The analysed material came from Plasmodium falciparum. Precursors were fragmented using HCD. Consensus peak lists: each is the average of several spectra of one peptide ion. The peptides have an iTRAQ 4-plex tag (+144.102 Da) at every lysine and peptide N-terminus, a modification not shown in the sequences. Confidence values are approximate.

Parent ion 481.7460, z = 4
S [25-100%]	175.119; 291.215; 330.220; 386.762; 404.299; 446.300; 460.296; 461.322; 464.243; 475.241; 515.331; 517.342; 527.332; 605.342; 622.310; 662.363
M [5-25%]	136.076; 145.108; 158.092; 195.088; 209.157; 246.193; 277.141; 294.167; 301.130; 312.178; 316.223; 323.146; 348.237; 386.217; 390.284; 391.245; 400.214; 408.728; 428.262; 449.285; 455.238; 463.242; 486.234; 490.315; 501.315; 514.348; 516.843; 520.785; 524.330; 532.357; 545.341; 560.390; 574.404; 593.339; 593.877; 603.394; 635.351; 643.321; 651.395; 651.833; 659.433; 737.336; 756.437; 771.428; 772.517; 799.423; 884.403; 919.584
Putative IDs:
- VFVDGHQLFDFYHR | 99%
Mods: only the fixed ones | Molecular formula: C89[13C]3H126N23[15N]O22 | Calculated mass: 1922.9550 Da
Assignments:
475.241: y3
464.243: b7 2+
605.342: b4
622.310: y4
662.363: b5
175.119: y1
312.178: y2
737.336: y5
145.108: tag ion
651.833: b10 2+
294.167: y2-H2O
884.403: y6
400.214: b6 2+
799.423: b6
136.076: immonium Y
520.785: b8 2+
490.315: b3
455.238: b7-H2O 2+
771.428: a6
643.321: b10-NH3 2+
158.092: y1-NH3
391.245: b2
323.146: int(GHQ)